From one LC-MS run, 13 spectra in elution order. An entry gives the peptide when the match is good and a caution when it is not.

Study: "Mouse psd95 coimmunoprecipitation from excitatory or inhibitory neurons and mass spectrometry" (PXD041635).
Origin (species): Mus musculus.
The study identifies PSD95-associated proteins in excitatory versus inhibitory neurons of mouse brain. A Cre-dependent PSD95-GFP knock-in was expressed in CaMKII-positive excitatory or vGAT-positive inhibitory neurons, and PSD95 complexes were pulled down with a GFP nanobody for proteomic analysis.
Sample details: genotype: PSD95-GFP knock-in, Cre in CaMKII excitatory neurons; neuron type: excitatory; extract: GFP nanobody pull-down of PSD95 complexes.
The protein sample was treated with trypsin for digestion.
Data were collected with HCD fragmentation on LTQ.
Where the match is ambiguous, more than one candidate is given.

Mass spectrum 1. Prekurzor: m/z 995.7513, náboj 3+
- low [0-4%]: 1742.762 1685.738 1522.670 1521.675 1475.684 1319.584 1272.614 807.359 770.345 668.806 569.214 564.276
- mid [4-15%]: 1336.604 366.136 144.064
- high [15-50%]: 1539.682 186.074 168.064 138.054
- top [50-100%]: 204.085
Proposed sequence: none found

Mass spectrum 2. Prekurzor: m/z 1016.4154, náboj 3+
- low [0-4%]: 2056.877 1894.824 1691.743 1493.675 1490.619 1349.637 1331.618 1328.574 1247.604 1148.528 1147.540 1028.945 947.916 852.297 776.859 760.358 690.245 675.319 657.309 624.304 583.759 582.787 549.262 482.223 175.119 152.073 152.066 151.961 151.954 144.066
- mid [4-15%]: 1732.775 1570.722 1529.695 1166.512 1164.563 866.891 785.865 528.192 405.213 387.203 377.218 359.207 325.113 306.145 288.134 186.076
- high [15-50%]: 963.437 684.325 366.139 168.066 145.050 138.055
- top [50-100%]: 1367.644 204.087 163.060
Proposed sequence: FGTVPNGSTER, glycosylated (about 1882 Da of glycan, composition uncertain), taking the precursor as the M+1 isotope peak
Est. probability: 90%
Ion assignments:
mz,ion
138.055,HexNAc fragment oxonium
144.066,HexNAc fragment oxonium
168.066,HexNAc-2H2O oxonium
175.119,y1
186.076,HexNAc-H2O oxonium
204.087,HexNAc oxonium
288.134,b3-H2O
306.145,b3
366.139,HexHexNAc oxonium
377.218,a4
387.203,b4-H2O
405.213,b4
528.192,Hex2HexNAc oxonium
549.262,y5
582.787,Y0^2+
684.325,Y1^2+
760.358,b8
785.865,Y2^2+
866.891,Y3^2+
947.916,Y4^2+
1028.945,Y5^2+
1164.563,Y0
1367.644,Y1
1570.722,Y2
1732.775,Y3
1894.824,Y4
2056.877,Y5

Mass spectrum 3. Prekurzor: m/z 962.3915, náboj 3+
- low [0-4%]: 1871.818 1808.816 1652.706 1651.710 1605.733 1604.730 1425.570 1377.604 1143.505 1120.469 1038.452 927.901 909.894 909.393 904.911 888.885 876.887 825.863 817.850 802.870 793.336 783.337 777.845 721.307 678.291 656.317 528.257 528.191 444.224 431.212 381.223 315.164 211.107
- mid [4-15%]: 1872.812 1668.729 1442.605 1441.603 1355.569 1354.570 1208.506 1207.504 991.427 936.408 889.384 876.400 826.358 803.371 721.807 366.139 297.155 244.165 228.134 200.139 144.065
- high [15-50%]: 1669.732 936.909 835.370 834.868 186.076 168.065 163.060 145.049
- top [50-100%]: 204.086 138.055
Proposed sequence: N[Glycan:HexNAc2Hex5]LSFSEDGYQM[Oxidation]HPK
Est. probability: 90%
Molecular formula: C118H181N21O60S
Share of listed intensity explained: 77%
Protein's organism: Mus musculus
Ion assignments:
mz,ion
138.055,HexNAc fragment oxonium
144.065,HexNAc fragment oxonium
168.065,HexNAc-2H2O oxonium
186.076,HexNAc-H2O oxonium
200.139,a2
204.086,HexNAc oxonium
211.107,b2-NH3
228.134,b2
244.165,y2
297.155,b3-H2O
315.164,b3
366.139,HexHexNAc oxonium
381.223,y3
444.224,b4-H2O
528.191,Hex2HexNAc oxonium
528.257,y4
656.317,y5
721.307,y12^2+
777.845,y13^2+
793.336,b7
834.868,Y0^2+
835.370,Y0^2+ isotope
876.400,y7
936.408,Y1^2+
991.427,y8
1120.469,y9
1143.505,y10-CH4SO
1207.504,y10
1208.506,y10 isotope
1354.570,y11
1355.569,y11 isotope
1377.604,y12-CH4SO
1425.570,b12
1441.603,y12
1442.605,y12 isotope
1668.729,Y0
1669.732,Y0 isotope
1871.818,Y1

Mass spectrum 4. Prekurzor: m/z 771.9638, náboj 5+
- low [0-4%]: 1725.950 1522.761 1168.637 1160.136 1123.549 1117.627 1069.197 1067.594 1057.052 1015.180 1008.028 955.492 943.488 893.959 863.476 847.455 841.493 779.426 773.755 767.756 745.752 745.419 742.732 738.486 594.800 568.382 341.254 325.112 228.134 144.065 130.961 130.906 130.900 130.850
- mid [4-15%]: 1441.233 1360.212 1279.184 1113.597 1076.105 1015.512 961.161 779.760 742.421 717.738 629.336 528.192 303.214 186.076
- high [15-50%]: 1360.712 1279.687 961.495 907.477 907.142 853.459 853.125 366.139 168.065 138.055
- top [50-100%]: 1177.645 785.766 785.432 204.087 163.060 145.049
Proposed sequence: KLVQVGIYN[Glycan:HexNAc2Hex8]GTHVIPNDRK isolated at M+2
Est. probability: 90%
Molecular formula: C160H265N31O77
Share of listed intensity explained: 76%
Protein's organism: Mus musculus
Ion assignments:
mz,ion
138.055,HexNAc fragment oxonium
144.065,HexNAc fragment oxonium
168.065,HexNAc-2H2O oxonium
186.076,HexNAc-H2O oxonium
204.087,HexNAc oxonium
228.134,internal VQ
303.214,y2
341.254,b3
366.139,HexHexNAc oxonium
528.192,Hex2HexNAc oxonium
568.382,b5
629.336,y5
717.738,Y0^3+
738.486,b7
742.421,y6
785.432,Y1^3+
785.766,Y1^3+ isotope
841.493,y7
853.125,Y2^3+
853.459,Y2^3+ isotope
907.142,Y3^3+
907.477,Y3^3+ isotope
961.161,Y4^3+
961.495,Y4^3+ isotope
1015.180,Y5^3+
1015.512,Y5^3+ isotope
1076.105,Y0^2+
1177.645,Y1^2+
1279.184,Y2^2+
1279.687,Y2^2+ isotope
1360.212,Y3^2+
1360.712,Y3^2+ isotope
1441.233,Y4^2+

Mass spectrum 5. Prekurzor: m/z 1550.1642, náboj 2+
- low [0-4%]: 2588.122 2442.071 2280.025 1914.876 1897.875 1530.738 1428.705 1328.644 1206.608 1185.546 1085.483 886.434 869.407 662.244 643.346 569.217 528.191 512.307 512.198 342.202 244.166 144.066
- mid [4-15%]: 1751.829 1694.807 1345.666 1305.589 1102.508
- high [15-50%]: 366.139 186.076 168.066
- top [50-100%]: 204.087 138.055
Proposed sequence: VELVAMNETDPK carrying about 1753 Da of N-glycan of unsettled composition, taking the precursor as the M+1 isotope peak
Est. probability: 90%
Ion assignments:
mz,ion
138.055,HexNAc fragment oxonium
144.066,HexNAc fragment oxonium
168.066,HexNAc-2H2O oxonium
186.076,HexNAc-H2O oxonium
204.087,HexNAc oxonium
244.166,y2
342.202,b3
366.139,HexHexNAc oxonium
512.198,HexHexNAcFuc oxonium
512.307,b5
528.191,Hex2HexNAc oxonium
643.346,b6
869.407,b8-NH3
886.434,b8
1085.483,b10-NH3
1102.508,b10
1345.666,Y0
1694.807,Y1+Fuc
1751.829,Y2
1897.875,Y2+Fuc

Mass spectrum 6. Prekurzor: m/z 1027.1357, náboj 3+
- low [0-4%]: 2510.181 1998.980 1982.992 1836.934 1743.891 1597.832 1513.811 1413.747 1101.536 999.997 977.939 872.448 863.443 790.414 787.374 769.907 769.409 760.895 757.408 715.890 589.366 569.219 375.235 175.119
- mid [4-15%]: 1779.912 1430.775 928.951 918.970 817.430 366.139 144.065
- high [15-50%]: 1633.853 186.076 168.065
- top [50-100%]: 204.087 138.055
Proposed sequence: VGKWEN[Glycan:HexNAc5Hex3Fuc1]QTLSLR isolated at M+1
Est. probability: 90%
Molecular formula: C127H208N24O63
Share of listed intensity explained: 90%
Protein's organism: Mus musculus
Ion assignments:
mz,ion
138.055,HexNAc fragment oxonium
144.065,HexNAc fragment oxonium
168.065,HexNAc-2H2O oxonium
175.119,y1
186.076,HexNAc-H2O oxonium
204.087,HexNAc oxonium
366.139,HexHexNAc oxonium
375.235,y3
589.366,y5
715.890,Y0^2+
817.430,Y1^2+
918.970,Y2^2+
999.997,Y3^2+
1430.775,Y0
1633.853,Y1
1779.912,Y1+Fuc
1836.934,Y2
1982.992,Y2+Fuc
1998.980,Y3

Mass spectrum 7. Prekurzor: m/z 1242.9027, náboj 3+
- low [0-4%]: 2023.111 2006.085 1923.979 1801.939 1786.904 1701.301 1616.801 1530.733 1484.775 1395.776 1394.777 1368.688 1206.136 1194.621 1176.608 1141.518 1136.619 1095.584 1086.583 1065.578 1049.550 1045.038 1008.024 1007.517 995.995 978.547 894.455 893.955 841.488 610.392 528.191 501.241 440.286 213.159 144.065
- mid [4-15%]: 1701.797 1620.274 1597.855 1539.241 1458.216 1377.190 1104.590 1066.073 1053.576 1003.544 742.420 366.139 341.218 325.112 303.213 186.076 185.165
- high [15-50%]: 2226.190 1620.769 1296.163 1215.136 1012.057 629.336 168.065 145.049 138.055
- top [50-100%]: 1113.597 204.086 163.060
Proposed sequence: LVQVGIYN[Glycan:HexNAc2Hex8]GTHVIPNDRK isolated at M+1
Est. probability: 90%
Molecular formula: C154H253N29O76
Share of listed intensity explained: 65%
Protein's organism: Mus musculus
Ion assignments:
mz,ion
138.055,HexNAc fragment oxonium
144.065,HexNAc fragment oxonium
168.065,HexNAc-2H2O oxonium
185.165,a2
186.076,HexNAc-H2O oxonium
204.086,HexNAc oxonium
213.159,b2
303.213,y2
341.218,b3
366.139,HexHexNAc oxonium
440.286,b4
528.191,Hex2HexNAc oxonium
610.392,b6
629.336,y5
742.420,y6
841.488,y7
978.547,y8
1012.057,Y0^2+
1113.597,Y1^2+
1136.619,y10
1215.136,Y2^2+
1296.163,Y3^2+
1377.190,Y4^2+
1394.777,b13
1395.776,b13 isotope
1458.216,Y5^2+
2023.111,Y0
2226.190,Y1

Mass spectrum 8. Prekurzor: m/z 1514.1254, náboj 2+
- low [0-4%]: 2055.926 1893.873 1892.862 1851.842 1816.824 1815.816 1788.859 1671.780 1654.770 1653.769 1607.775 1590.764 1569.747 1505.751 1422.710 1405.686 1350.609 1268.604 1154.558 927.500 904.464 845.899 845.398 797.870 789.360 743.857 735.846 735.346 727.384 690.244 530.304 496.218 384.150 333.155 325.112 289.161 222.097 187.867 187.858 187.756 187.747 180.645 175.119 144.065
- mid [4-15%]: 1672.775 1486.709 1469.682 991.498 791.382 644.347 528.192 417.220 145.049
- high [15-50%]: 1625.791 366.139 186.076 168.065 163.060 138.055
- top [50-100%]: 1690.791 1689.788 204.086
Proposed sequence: FAN[Glycan:HexNAc2Hex7]YSIM[Oxidation]NLQNR
Est. probability: 90%
Molecular formula: C122H195N21O65S
Share of listed intensity explained: 77%
Protein's organism: Mus musculus
Ion assignments:
mz,ion
138.055,HexNAc fragment oxonium
144.065,HexNAc fragment oxonium
168.065,HexNAc-2H2O oxonium
175.119,y1
186.076,HexNAc-H2O oxonium
204.086,HexNAc oxonium
289.161,y2
333.155,b3
366.139,HexHexNAc oxonium
417.220,y3
496.218,b4
528.192,Hex2HexNAc oxonium
530.304,y4
644.347,y5
727.384,y6-CH4SO
743.857,Y0^2+
791.382,y6
845.398,Y1^2+
845.899,Y1^2+ isotope
904.464,y7
927.500,y8-CH4SO
991.498,y8
1154.558,y9
1268.604,y10
1486.709,Y0
1689.788,Y1
1690.791,Y1 isotope
1892.862,Y2
1893.873,Y2 isotope

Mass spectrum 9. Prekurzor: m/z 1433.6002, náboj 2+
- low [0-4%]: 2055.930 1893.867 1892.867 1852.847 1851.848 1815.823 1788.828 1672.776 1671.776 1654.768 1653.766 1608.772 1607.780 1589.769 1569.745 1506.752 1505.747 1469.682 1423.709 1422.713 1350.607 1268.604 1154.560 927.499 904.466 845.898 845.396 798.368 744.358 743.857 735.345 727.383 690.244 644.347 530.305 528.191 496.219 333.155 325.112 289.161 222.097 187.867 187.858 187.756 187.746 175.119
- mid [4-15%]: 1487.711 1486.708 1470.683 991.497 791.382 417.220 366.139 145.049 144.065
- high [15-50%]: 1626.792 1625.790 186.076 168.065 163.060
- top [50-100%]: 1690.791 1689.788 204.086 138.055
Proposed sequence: FAN[Glycan:HexNAc2Hex6]YSIM[Oxidation]NLQNR isolated at M+1
Est. probability: 90%
Molecular formula: C116H185N21O60S
Share of listed intensity explained: 74%
Protein's organism: Mus musculus
Ion assignments:
mz,ion
138.055,HexNAc fragment oxonium
144.065,HexNAc fragment oxonium
168.065,HexNAc-2H2O oxonium
175.119,y1
186.076,HexNAc-H2O oxonium
204.086,HexNAc oxonium
289.161,y2
333.155,b3
366.139,HexHexNAc oxonium
417.220,y3
496.219,b4
528.191,Hex2HexNAc oxonium
530.305,y4
644.347,y5
727.383,y6-CH4SO
743.857,Y0^2+
744.358,Y0^2+ isotope
791.382,y6
845.396,Y1^2+
845.898,Y1^2+ isotope
904.466,y7
927.499,y8-CH4SO
991.497,y8
1154.560,y9
1268.604,y10
1486.708,Y0
1487.711,Y0 isotope
1689.788,Y1
1690.791,Y1 isotope
1892.867,Y2
1893.867,Y2 isotope

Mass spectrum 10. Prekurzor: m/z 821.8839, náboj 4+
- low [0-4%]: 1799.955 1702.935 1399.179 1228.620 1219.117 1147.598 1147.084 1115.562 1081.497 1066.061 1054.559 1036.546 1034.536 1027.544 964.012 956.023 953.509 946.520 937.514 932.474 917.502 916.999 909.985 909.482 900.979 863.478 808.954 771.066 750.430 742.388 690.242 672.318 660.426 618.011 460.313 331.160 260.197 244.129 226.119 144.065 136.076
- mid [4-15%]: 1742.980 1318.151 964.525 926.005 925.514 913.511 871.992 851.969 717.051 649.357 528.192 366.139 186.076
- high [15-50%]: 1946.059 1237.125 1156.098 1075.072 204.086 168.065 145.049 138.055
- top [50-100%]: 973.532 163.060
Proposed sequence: KDSPWKQN[Glycan:HexNAc2Hex7]VSLSILK isolated at M+1
Est. probability: 90%
Molecular formula: C137H227N23O68
Share of listed intensity explained: 68%
Protein's organism: Mus musculus
Ion assignments:
mz,ion
138.055,HexNAc fragment oxonium
144.065,HexNAc fragment oxonium
168.065,HexNAc-2H2O oxonium
186.076,HexNAc-H2O oxonium
204.086,HexNAc oxonium
226.119,b2-H2O
244.129,b2
260.197,y2
331.160,b3
366.139,HexHexNAc oxonium
460.313,y4
528.192,Hex2HexNAc oxonium
649.357,Y1^3+
660.426,y6
717.051,Y2^3+
742.388,b6
750.430,y13^2+
771.066,Y3^3+
871.992,Y0^2+
973.532,Y1^2+
1075.072,Y2^2+
1156.098,Y3^2+
1237.125,Y4^2+
1318.151,Y5^2+
1742.980,Y0
1946.059,Y1

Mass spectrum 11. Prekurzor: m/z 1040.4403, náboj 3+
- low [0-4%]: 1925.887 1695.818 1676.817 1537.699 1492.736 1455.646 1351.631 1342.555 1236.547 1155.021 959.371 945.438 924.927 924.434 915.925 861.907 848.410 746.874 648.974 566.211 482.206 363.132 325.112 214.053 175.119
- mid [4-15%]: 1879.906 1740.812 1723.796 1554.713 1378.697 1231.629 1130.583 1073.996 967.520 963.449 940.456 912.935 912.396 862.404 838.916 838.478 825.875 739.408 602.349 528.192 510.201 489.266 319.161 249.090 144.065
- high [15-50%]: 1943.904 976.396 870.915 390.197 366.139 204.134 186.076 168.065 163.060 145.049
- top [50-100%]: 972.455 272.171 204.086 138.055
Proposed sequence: TM[Oxidation]N[Glycan:HexNAc2Hex6]FTYEVHLVADGK
Est. probability: 90%
Molecular formula: C129H203N21O65S
Share of listed intensity explained: 66%
Protein's organism: Mus musculus
Ion assignments:
mz,ion
138.055,HexNAc fragment oxonium
144.065,HexNAc fragment oxonium
168.065,HexNAc-2H2O oxonium
186.076,HexNAc-H2O oxonium
204.086,HexNAc oxonium
204.134,y2
249.090,b2
319.161,y3
363.132,b3
366.139,HexHexNAc oxonium
390.197,y4
482.206,a4
489.266,y5
510.201,b4
528.192,Hex2HexNAc oxonium
602.349,y6
739.408,y7
746.874,y13^2+
838.478,y8
870.915,Y0^2+
967.520,y9
972.455,Y1^2+
1073.996,Y2^2+
1130.583,y10
1155.021,Y3^2+
1231.629,y11
1351.631,b11
1378.697,y12
1492.736,y13
1537.699,b13
1740.812,Y0
1943.904,Y1

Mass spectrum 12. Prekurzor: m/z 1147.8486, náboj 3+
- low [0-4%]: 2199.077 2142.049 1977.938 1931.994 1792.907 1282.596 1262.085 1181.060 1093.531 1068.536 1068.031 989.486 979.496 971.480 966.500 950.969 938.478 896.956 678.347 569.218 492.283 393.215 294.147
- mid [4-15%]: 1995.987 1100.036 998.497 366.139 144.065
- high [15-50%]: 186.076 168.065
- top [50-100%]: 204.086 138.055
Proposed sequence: KIN[Glycan:HexNAc5Hex3Fuc1]GTWNGMIGEVVM[Oxidation]K isolated at M+1
Est. probability: 90%
Molecular formula: C142H234N26O67S2
Share of listed intensity explained: 94%
Protein's organism: Mus musculus
Ion assignments:
mz,ion
138.055,HexNAc fragment oxonium
144.065,HexNAc fragment oxonium
168.065,HexNAc-2H2O oxonium
186.076,HexNAc-H2O oxonium
204.086,HexNAc oxonium
294.147,y2
366.139,HexHexNAc oxonium
393.215,y3
492.283,y4
678.347,y6
896.956,Y0^2+
979.496,y9
998.497,Y1^2+
1093.531,y10
1100.036,Y2^2+
1181.060,Y3^2+
1262.085,Y4^2+
1792.907,Y0
1995.987,Y1
2142.049,Y1+Fuc
2199.077,Y2

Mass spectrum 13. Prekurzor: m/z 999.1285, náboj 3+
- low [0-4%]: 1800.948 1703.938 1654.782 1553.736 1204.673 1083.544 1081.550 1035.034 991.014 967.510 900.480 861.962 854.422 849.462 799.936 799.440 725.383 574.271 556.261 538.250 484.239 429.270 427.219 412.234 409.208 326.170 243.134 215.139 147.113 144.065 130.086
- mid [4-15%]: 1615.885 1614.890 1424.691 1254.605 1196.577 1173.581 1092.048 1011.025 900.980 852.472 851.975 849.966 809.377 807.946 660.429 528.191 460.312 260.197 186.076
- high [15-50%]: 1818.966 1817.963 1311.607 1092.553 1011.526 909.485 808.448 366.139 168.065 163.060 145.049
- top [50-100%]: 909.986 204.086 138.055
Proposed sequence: DSPWKQN[Glycan:HexNAc2Hex6]VSLSILK isolated at M+2
Est. probability: 90%
Molecular formula: C125H205N21O62
Share of listed intensity explained: 70%
Protein's organism: Mus musculus
Ion assignments:
mz,ion
130.086,y1-NH3
138.055,HexNAc fragment oxonium
144.065,HexNAc fragment oxonium
147.113,y1
168.065,HexNAc-2H2O oxonium
186.076,HexNAc-H2O oxonium
204.086,HexNAc oxonium
260.197,y2
366.139,HexHexNAc oxonium
412.234,internal PWK
460.312,y4
528.191,Hex2HexNAc oxonium
660.429,y6
807.946,Y0^2+
808.448,Y0^2+ isotope
909.485,Y1^2+
909.986,Y1^2+ isotope
1011.025,Y2^2+
1011.526,Y2^2+ isotope
1092.048,Y3^2+
1092.553,Y3^2+ isotope
1614.890,Y0
1615.885,Y0 isotope
1817.963,Y1
1818.966,Y1 isotope